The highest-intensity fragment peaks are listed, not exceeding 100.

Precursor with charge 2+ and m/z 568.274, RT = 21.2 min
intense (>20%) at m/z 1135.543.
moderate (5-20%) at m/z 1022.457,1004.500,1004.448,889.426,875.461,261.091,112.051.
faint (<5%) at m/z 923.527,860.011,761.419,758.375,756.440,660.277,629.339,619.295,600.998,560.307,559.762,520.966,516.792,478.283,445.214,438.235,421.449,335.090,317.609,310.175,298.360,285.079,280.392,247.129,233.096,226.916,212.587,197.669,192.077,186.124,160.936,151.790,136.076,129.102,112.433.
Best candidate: MENERTKDL (very high, 99%)
Modified residues: none
Elemental formula: C45H78N14O18S
Cleavages seen: 6 of 8
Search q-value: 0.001
Taxon: Homo sapiens
Annotation: 233.096 = a2 | 247.129 = y2 | 261.091 = b2 | 438.235 = y7(2+) | 445.214 = b7(2+) | 559.762 = p-NH3(2+) | 660.277 = b5 | 761.419 = y6 | 875.461 = y7 | 889.426 = b7 | 1004.448 = b8 | 1004.500 = y8 | 1135.543 = p

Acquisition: Organism(s): Homo sapiens. Sample conditions: material: primary tumor tissue (colon); clinical group: colorectal signet ring cell carcinoma; extract: HLA class I peptides (W6/32 immunoprecipitation). These are peptides measured without any protease digest. The instrument was Orbitrap Ascend.